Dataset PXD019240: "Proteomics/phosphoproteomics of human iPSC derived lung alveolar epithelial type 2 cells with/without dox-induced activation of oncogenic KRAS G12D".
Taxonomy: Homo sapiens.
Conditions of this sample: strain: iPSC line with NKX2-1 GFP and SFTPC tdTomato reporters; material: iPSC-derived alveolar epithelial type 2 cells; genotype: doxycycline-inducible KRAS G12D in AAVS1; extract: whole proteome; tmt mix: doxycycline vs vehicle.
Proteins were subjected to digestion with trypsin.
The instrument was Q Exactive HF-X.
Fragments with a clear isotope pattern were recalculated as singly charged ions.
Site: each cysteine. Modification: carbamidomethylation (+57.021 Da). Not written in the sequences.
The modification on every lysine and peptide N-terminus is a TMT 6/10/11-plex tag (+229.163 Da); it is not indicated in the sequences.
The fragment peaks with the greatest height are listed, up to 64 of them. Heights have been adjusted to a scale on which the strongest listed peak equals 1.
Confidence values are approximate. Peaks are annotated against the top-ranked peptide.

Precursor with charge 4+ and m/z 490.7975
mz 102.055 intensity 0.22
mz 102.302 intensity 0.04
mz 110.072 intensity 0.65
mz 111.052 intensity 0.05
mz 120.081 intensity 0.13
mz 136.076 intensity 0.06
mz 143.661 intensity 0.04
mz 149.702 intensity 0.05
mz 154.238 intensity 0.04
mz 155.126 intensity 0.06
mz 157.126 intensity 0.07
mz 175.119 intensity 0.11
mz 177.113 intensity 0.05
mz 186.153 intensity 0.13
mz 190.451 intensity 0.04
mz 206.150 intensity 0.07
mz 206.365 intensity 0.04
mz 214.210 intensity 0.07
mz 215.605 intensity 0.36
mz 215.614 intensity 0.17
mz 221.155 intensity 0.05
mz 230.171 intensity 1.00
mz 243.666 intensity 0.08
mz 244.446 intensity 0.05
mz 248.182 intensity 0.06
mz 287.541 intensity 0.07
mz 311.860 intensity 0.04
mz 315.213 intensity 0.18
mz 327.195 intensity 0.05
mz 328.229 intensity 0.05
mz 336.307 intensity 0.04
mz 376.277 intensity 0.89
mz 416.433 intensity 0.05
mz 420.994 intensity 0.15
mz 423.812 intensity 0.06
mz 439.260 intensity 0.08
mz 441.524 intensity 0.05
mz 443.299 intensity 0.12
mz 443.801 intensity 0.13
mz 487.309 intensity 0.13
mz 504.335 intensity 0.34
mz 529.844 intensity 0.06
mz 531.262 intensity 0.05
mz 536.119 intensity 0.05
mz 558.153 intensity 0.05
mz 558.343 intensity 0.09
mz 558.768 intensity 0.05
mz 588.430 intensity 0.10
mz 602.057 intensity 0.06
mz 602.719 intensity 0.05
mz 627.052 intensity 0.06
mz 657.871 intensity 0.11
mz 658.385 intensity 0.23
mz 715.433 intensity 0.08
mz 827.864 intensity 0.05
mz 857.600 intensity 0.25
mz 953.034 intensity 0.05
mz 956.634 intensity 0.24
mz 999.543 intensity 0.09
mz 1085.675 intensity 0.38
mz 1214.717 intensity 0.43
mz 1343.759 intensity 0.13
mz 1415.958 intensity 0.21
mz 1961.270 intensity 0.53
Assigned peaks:
  376.277 y1 +K
  504.335 y2 +Q
  443.299 b5++
  956.634 b6 +A
  1085.675 b7 +E
  1214.717 b8 +E
  1343.759 b9 +E
  487.309 y2-NH3
  102.055 immonium E
  230.171 tag ion
  443.801 b5++ M+1
Peptide candidates:
* AKVGAAEEELQK, probability 99%
Modified residues: only the fixed ones
Formula: C78[13C]12H153N18[15N]3O26
Precursor mass error: -0.0 ppm
Share of listed intensity explained: 42%
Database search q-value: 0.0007
Source protein: Ribosome-binding protein 1 (RRBP1, Q9P2E9)
Residues the ladder does not order: A1-A5